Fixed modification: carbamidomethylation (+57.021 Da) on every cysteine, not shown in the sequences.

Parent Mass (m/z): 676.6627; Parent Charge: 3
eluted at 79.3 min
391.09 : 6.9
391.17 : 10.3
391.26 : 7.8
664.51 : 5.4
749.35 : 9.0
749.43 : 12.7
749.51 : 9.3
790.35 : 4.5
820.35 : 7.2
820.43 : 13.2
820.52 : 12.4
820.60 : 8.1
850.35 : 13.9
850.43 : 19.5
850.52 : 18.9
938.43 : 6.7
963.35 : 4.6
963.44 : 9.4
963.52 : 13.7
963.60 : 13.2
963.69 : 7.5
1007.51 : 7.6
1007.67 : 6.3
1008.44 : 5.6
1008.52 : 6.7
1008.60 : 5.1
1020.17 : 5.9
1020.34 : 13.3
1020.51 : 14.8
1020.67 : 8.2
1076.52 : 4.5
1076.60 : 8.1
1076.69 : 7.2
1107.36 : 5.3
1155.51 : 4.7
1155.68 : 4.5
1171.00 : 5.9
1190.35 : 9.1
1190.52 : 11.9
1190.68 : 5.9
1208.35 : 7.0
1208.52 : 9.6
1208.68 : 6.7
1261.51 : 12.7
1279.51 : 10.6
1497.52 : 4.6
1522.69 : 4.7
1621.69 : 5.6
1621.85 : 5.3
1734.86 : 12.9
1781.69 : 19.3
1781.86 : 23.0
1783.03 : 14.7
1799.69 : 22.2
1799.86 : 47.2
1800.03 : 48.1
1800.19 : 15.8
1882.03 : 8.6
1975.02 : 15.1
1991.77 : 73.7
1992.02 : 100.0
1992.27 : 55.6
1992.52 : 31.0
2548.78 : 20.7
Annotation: 749.43 [y6], 820.43 [y7 +A], 1155.51 [y10 +M(+15.99)ST], 1800.03 [y15], 1020.51 [b8], 1208.52 [b10 +ST], 1279.51 [b11 +A], 1522.69 [b13 +NE], 1621.69 [b14 +V], 1734.86 [b15 +L], 1882.03 [b16 +F], 1781.86 [y15-H2O], 1190.52 [b10-H2O], 1261.51 [b11-H2O], 1783.03 [y15-H2O M+1]
Putative peptide: DLDRPEFM(+15.99)STANEVLFK (99%)
Mods: oxidation on M8 | Formula: C89H138N22O30S | Precursor error: -0.4 ppm | Intensity explained: 22% | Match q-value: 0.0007 | Measured neutral mass: 2026.966 Da

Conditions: The study's record names Mycoplasmoides genitalium G37 and Mycoplasma mycoides subsp. capri str. GM12. Sample conditions: strain: JCVI-Syn3A; material: membrane-enriched cell fraction; genotype: synthetic minimal genome; medium: SP4 medium with 3 mg/mL maltose; time: stationary phase; extract: trypsin/Lys-C digest, C18 cleanup. The peptides result from digestion with trypsin. Data were collected on LTQ Orbitrap Velos Pro. Fragment tolerance: 0.5 m/z.